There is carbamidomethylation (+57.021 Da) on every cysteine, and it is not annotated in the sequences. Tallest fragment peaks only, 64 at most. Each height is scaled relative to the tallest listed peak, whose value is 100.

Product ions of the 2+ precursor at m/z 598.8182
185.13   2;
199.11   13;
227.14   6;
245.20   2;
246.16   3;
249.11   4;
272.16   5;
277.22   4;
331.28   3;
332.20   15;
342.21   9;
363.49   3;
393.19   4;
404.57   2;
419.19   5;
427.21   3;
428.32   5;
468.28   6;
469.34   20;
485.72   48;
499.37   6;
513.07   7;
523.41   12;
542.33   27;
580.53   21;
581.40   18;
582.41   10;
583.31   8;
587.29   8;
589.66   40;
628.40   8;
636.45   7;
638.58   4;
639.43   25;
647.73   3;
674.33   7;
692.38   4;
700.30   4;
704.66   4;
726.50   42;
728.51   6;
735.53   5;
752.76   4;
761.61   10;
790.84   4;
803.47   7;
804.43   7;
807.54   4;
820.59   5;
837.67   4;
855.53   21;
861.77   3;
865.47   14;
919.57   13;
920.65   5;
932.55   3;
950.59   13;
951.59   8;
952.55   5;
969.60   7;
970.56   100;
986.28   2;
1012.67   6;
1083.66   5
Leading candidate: IIDESGLHFR[+10.0083]
Confidence: 50%
Next best: LIDESGLHFR[+10.0083] (50%)
The I/L forms fit the peaks equally well.
Precursor neutral mass: 1195.622 Da
Assigned peaks for the first candidate: 970.56 (y8), 485.72 (y8++), 726.50 (y6), 589.66 (p-H2O++), 542.33 (y9++), 639.43 (y5), 855.53 (y7), 469.34 (y3), 332.20 (y2), 865.47 (b8), 199.11 (a2), 582.41 (y4), 342.21 (b3), 1012.67 (b9), 728.51 (b7), 428.32 (y7++), 1083.66 (y9), 185.13 (y1)

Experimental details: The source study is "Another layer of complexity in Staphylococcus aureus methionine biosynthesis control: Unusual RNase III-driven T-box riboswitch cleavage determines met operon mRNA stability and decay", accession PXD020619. This sample is of Staphylococcus aureus subsp. aureus str. Newman origin. Recorded for this sample: strain: Newman; material: cells; medium: chemically defined medium without methionine; treatment: methionine addition after methionine deprivation; dose: 10 mM methionine. Proteolytic enzyme: trypsin. Expect fragment mass errors of up to 0.5 m/z.